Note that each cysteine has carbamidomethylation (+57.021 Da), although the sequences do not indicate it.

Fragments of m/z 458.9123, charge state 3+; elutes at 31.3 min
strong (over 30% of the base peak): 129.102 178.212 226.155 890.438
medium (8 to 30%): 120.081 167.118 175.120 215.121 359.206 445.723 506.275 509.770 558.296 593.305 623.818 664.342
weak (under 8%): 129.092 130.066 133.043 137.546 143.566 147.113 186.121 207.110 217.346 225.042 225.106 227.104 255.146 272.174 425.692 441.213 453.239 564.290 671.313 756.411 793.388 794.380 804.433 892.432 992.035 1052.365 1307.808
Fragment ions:
y1 +R	175.120
y2 +P	272.174
y3 +S	359.206
y4 +F	506.275
y5 +S	593.305
y6 +A	664.342
y7 +E	793.388
y8 +P	890.438
y8^2+	445.723
y9^2+ +K	509.770
y10^2+ +P	558.296
y11^2+ +M	623.818
y2-17	255.146
p-17^3+	453.239
int PK	226.155
int PE	227.104
imm. F	120.081
Candidate: KMPKPEASFSPR
Confidence: secure, 99%
Calculated mass: 1373.7126 Da
Error: +1.8 ppm
Intensity explained: 57%
Bond coverage: 11 of 11
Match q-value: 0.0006
Cleavage: one end was not made by the enzyme
Order not shown by the fragments: none

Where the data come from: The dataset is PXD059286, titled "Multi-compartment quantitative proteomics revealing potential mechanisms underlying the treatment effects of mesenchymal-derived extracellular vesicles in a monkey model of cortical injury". The material is from Macaca mulatta. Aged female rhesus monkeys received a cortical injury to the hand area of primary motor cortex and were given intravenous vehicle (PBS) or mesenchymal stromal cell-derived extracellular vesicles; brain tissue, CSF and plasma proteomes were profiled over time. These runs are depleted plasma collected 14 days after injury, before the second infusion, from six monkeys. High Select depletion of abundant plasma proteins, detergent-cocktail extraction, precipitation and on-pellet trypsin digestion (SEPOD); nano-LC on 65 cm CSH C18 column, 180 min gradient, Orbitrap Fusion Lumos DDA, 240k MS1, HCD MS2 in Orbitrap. Recorded for this sample: material: depleted plasma; health: cortical injury of primary motor cortex; time: 14 days after injury (before second infusion). Cleaved with trypsin. Tandem mass spectra were obtained on Orbitrap Fusion Lumos by means of HCD fragmentation.